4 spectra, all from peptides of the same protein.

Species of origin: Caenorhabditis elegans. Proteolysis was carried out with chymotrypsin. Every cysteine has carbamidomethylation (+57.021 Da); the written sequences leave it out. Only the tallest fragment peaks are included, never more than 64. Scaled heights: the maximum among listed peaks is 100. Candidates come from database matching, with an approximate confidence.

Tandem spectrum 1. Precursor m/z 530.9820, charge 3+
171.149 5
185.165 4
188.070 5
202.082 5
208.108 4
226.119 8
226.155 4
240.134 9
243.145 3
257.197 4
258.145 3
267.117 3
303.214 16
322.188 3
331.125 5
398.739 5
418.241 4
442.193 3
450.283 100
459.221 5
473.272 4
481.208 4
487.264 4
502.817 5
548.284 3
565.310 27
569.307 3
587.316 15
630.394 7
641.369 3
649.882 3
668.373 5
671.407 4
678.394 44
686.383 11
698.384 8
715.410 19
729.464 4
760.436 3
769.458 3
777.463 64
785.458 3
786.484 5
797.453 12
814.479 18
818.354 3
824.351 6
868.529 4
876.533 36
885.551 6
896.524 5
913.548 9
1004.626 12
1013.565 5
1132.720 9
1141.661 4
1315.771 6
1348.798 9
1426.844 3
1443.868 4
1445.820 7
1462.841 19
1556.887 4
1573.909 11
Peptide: KNSEKKVVIDKRF
Confidence: 99%
Peak assignments:
171.149 5 unknown
185.165 4 unknown
188.070 5 unknown
202.082 5 internal NS
208.108 4 unknown
226.119 8 b2-NH3
226.155 4 unknown
240.134 9 internal EK-H2O
243.145 3 b2
257.197 4 internal KK
258.145 3 internal EK
267.117 3 unknown
303.214 16 unknown
322.188 3 y2
331.125 5 internal NSE
398.739 5 b7-H2O²⁺
418.241 4 unknown
442.193 3 b4-NH3
450.283 100 y3
459.221 5 b4
473.272 4 internal SEKK
481.208 4 unknown
487.264 4 unknown
502.817 5 y8²⁺
548.284 3 y4-NH3
565.310 27 y4
569.307 3 b5-H2O
587.316 15 b5
630.394 7 unknown
641.369 3 unknown
649.882 3 unknown
668.373 5 unknown
671.407 4 unknown
678.394 44 y5
686.383 11 unknown
698.384 8 b6-NH3
715.410 19 b6
729.464 4 unknown
760.436 3 y6-NH3
769.458 3 unknown
777.463 64 y6
785.458 3 unknown
786.484 5 a7
797.453 12 b7-NH3
814.479 18 b7
818.354 3 unknown
824.351 6 unknown
868.529 4 unknown
876.533 36 y7
885.551 6 a8
896.524 5 b8-NH3
913.548 9 b8
1004.626 12 y8
1013.565 5 unknown
1132.720 9 y9
1141.661 4 b10
1315.771 6 unknown
1348.798 9 y11
1426.844 3 unknown
1443.868 4 unknown
1445.820 7 y12-NH3
1462.841 19 y12
1556.887 4 unknown
1573.909 11 unknown

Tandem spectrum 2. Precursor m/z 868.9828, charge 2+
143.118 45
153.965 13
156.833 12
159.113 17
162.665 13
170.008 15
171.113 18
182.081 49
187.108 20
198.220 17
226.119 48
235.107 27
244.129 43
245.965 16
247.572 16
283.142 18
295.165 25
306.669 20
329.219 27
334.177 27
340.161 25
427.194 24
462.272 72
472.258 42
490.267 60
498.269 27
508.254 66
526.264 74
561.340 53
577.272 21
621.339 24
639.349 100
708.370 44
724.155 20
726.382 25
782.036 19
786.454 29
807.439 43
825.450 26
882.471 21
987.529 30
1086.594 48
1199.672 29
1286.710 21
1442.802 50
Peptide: VKSFVPQGGSVISVGIY
Confidence: 99%
Peak assignments:
143.118 45 unknown
153.965 13 unknown
156.833 12 unknown
159.113 17 unknown
162.665 13 unknown
170.008 15 unknown
171.113 18 unknown
182.081 49 y1
187.108 20 unknown
198.220 17 unknown
226.119 48 internal GSV-H2O
235.107 27 unknown
244.129 43 internal GSV
245.965 16 unknown
247.572 16 unknown
283.142 18 internal PQG
295.165 25 y2
306.669 20 unknown
329.219 27 unknown
334.177 27 y3-H2O
340.161 25 internal PQGG
427.194 24 internal PQGGS
462.272 72 b4
472.258 42 internal FVPQ
490.267 60 unknown
498.269 27 unknown
508.254 66 unknown
526.264 74 internal PQGGSV
561.340 53 b5
577.272 21 unknown
621.339 24 unknown
639.349 100 unknown
708.370 44 unknown
724.155 20 unknown
726.382 25 unknown
782.036 19 unknown
786.454 29 b7
807.439 43 unknown
825.450 26 unknown
882.471 21 unknown
987.529 30 b10
1086.594 48 b11
1199.672 29 b12
1286.710 21 b13
1442.802 50 b15

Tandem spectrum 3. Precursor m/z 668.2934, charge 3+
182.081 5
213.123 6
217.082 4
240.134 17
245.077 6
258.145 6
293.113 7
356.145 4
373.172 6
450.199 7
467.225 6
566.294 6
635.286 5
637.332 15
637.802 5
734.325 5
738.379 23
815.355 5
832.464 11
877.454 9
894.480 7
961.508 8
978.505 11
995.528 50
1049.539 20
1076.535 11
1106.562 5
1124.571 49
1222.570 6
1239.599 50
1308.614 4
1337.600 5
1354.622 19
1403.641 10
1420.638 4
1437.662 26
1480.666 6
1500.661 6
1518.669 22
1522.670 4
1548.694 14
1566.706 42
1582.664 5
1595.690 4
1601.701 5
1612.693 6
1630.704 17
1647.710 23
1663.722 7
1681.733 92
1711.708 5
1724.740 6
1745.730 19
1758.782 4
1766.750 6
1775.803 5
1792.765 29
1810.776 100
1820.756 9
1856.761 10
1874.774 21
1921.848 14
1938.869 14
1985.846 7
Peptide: KEDEM[+15.9949]DDETRTAVREY
Confidence: 99%
Peak assignments:
182.081 5 y1
213.123 6 unknown
217.082 4 internal ED-CO
240.134 17 b2-H2O
245.077 6 internal ED
258.145 6 b2
293.113 7 y2-H2O
356.145 4 b3-NH3
373.172 6 b3
450.199 7 y3-NH3
467.225 6 y3
566.294 6 y4
635.286 5 unknown
637.332 15 y5
637.802 5 unknown
734.325 5 unknown
738.379 23 y6
815.355 5 unknown
832.464 11 unknown
877.454 9 y7-NH3
894.480 7 y7
961.508 8 unknown
978.505 11 y8-NH3
995.528 50 y8
1049.539 20 unknown
1076.535 11 unknown
1106.562 5 y9-H2O
1124.571 49 y9
1222.570 6 y10-NH3
1239.599 50 y10
1308.614 4 unknown
1337.600 5 y11-NH3
1354.622 19 y11
1403.641 10 unknown
1420.638 4 unknown
1437.662 26 y12-CH4SO
1480.666 6 unknown
1500.661 6 unknown
1518.669 22 unknown
1522.670 4 unknown
1548.694 14 unknown
1566.706 42 y13-CH4SO
1582.664 5 unknown
1595.690 4 unknown
1601.701 5 unknown
1612.693 6 y13-H2O
1630.704 17 y13
1647.710 23 unknown
1663.722 7 unknown
1681.733 92 y14-CH4SO
1711.708 5 unknown
1724.740 6 unknown
1745.730 19 y14
1758.782 4 unknown
1766.750 6 unknown
1775.803 5 unknown
1792.765 29 unknown
1810.776 100 y15-CH4SO
1820.756 9 unknown
1856.761 10 y15-H2O
1874.774 21 y15
1921.848 14 unknown
1938.869 14 unknown
1985.846 7 unknown

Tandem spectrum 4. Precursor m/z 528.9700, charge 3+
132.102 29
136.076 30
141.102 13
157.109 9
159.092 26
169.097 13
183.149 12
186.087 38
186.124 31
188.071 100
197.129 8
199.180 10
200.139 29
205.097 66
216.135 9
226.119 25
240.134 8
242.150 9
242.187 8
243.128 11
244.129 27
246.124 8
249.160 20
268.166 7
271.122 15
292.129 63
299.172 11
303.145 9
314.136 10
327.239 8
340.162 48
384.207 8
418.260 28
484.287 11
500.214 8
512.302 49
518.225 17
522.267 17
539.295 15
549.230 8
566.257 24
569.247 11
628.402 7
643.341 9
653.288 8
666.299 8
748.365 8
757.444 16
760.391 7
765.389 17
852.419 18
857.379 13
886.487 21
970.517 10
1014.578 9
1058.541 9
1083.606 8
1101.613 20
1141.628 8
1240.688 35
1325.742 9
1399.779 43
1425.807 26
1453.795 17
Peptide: GKGQLSKEEKTGPLL
Confidence: 99%
Peak assignments:
132.102 29 y1
136.076 30 unknown
141.102 13 unknown
157.109 9 unknown
159.092 26 unknown
169.097 13 b2-NH3
183.149 12 unknown
186.087 38 unknown
186.124 31 b2
188.071 100 unknown
197.129 8 unknown
199.180 10 unknown
200.139 29 unknown
205.097 66 unknown
216.135 9 unknown
226.119 25 b3-NH3
240.134 8 unknown
242.150 9 unknown
242.187 8 unknown
243.128 11 unknown
244.129 27 unknown
246.124 8 unknown
249.160 20 unknown
268.166 7 internal GPL
271.122 15 unknown
292.129 63 unknown
299.172 11 internal GQL
303.145 9 unknown
314.136 10 unknown
327.239 8 unknown
340.162 48 unknown
384.207 8 unknown
418.260 28 unknown
484.287 11 b5
500.214 8 unknown
512.302 49 unknown
518.225 17 unknown
522.267 17 unknown
539.295 15 unknown
549.230 8 unknown
566.257 24 unknown
569.247 11 unknown
628.402 7 y6
643.341 9 unknown
653.288 8 unknown
666.299 8 unknown
748.365 8 unknown
757.444 16 y7
760.391 7 unknown
765.389 17 unknown
852.419 18 unknown
857.379 13 unknown
886.487 21 y8
970.517 10 unknown
1014.578 9 y9
1058.541 9 unknown
1083.606 8 y10-H2O
1101.613 20 y10
1141.628 8 unknown
1240.688 35 unknown
1325.742 9 unknown
1399.779 43 y13
1425.807 26 a14
1453.795 17 b14

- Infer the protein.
  NUC153 domain-containing protein (CELE_F58B3.4, Q20969).

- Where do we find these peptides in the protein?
  KNSEKKVVIDKRF (31-43), VKSFVPQGGSVISVGIY (227-243), GKGQLSKEEKTGPLL (248-262), KEDEMDDETRTAVREY (272-287).

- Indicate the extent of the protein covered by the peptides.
  10% coverage, from 61 of 601 residues.